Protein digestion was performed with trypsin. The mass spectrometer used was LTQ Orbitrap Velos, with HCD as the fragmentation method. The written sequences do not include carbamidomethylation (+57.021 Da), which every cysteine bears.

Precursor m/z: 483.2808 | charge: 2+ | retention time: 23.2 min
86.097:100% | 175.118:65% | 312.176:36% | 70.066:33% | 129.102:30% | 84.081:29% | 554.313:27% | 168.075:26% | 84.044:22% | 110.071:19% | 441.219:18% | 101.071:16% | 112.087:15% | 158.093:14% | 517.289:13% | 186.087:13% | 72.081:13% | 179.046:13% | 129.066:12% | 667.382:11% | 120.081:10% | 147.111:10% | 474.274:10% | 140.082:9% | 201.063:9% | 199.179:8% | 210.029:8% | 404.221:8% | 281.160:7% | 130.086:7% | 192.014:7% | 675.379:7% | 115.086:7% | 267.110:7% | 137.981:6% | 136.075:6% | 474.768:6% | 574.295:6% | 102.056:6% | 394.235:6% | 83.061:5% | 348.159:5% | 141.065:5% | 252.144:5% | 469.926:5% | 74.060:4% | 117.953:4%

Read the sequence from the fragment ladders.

The neutral mass of the precursor (m/z 483.2808, 2+) is 964.547 Da.

y ladder (C-terminus first), start = water + proton (19.018):
y1 175.118: +156.100 = R
y2 312.176: +137.058 = H
y3 441.219: +129.043 = E
y5 667.382: +226.163 = a mass that would fit L/I + L/I
Taking the last y ion from MH+ leaves 298.17 = residues left unassigned

Result: [298.17 Da][226.163 Da]EHR, incomplete where a mass is shown.

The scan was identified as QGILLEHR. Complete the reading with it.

QGI weighs 298.164, for the gap of 298.17.
LL weighs 226.168, for the gap of 226.163.
Its calculated mass is 964.545 Da, and the precursor gives 964.547.

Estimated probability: 0.99
Peak identities:
* 84.04 = immonium E-H2O
* 86.10 = immonium L/I
* 101.07 = a1
* 102.06 = immonium E
* 110.07 = immonium H
* 112.09 = immonium R-NH3
* 158.09 = a2
* 168.08 = b2-H2O
* 175.12 = y1
* 186.09 = b2
* 267.11 = internal-EH
* 281.16 = b3-H2O
* 312.18 = y2
* 441.22 = y3
* 474.27 = prec-H2O++
* 474.77 = prec-NH3++
* 667.38 = y5